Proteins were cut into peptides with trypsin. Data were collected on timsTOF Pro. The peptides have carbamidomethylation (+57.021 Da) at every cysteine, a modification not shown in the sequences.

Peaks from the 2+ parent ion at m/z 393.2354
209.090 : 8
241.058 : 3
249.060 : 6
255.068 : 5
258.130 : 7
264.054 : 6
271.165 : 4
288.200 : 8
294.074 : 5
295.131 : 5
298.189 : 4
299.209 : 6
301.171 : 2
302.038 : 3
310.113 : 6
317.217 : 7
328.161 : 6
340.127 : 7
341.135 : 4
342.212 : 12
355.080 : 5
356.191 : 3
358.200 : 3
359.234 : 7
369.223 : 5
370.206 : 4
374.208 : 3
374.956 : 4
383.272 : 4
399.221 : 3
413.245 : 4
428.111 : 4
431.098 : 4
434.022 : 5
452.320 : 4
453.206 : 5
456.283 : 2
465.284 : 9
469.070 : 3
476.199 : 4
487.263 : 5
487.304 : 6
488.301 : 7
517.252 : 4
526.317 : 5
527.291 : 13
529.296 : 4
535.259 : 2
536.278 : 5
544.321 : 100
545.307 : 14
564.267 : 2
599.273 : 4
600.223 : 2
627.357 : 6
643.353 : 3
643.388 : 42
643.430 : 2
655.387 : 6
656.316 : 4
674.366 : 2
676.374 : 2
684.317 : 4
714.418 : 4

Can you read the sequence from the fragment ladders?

Taking the precursor at m/z 393.2354 with its charge of 2+, we get a neutral mass of 784.456 Da.

y series, reading in from the C-terminus, initial value water plus a proton (19.018):
y2 288.200: +269.182 = possibly L/I + R
y3 359.234: +71.034 = A
y4 487.304: +128.070 = Q
y5 544.321: +57.017 = G
y6 643.388: +99.067 = V
y7 714.418: +71.030 = A
Delta mass, final y ion to intact peptide (MH+): 71.05 = A

Combined: AAVGQA<269.182>. These steps give only the mass of each gap.

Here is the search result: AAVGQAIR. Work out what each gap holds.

The gap of 269.182 is IR, calculated 269.185.
The whole peptide comes to 784.456 Da, against 784.456 measured.

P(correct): 99%
Explained peaks: 544.32 (y5) | 643.39 (y6) | 527.29 (y5-17) | 342.21 (y3-17) | 288.20 (y2) | 359.23 (y3) | 487.30 (y4) | 370.21 (internal GQAI) | 714.42 (y7) | 356.19 (internal AVGQ)